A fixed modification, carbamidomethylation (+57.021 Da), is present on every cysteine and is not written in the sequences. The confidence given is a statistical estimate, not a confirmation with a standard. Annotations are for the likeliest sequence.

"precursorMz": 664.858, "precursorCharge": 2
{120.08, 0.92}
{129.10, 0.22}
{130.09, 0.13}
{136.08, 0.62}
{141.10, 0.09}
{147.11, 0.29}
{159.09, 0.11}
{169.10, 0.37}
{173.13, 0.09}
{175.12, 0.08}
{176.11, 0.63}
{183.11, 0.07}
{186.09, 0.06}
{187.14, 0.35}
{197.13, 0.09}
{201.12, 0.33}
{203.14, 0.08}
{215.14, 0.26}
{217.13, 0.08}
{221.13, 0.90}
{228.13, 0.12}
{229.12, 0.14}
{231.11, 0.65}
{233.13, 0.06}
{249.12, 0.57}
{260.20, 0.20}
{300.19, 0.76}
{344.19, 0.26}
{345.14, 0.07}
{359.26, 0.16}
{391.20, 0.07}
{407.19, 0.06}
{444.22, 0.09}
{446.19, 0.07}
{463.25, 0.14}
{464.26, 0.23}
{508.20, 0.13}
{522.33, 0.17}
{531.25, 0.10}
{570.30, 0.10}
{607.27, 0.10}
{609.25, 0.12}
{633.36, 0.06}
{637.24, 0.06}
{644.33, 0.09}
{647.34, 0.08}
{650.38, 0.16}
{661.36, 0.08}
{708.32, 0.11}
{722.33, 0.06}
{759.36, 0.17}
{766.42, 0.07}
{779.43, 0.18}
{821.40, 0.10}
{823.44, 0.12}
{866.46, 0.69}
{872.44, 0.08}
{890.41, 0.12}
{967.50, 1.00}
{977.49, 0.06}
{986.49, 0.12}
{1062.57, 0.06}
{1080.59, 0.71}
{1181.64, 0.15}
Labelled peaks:
* 147.11 = y1 +K
* 260.20 = y2 +L
* 359.26 = y3 +V
* 522.33 = y4 +Y
* 650.38 = y5 +Q
* 779.43 = y6 +E
* 866.46 = y7 +S
* 967.50 = y8 +T
* 1080.59 = y9 +L
* 1181.64 = y10 +T
* 249.12 = b2 +FT
* 463.25 = b4 +LT
* 129.10 = y1-H2O
* 130.09 = y1-NH3
* 633.36 = y5-NH3
* 1062.57 = y9-H2O
* 231.11 = b2-H2O
* 344.19 = b3-H2O
* 221.13 = a2
* 187.14 = TL-CO internal
* 197.13 = TL-H2O internal
* 215.14 = TL internal
* 345.14 = SEQ internal
* 391.20 = QYV internal
* 446.19 = TSEQ internal
* 508.20 = SEQY internal
* 120.08 = immonium F
* 136.08 = immonium Y
Suggested sequence: FTLTSEQYVLK (prob. 0.99)
Modifications: none | Elemental formula: C62H97N13O19 | Calculated mass: 1327.7024 Da | Intensity explained: 64% | Bonds covered: 10 of 10 | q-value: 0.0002

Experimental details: The biological material was derived from Actinia fragacea. Sample details: extract: SDT buffer protein extract, trypsin digest. Proteolysis: trypsin. Tandem mass spectra were obtained on Q Exactive HF.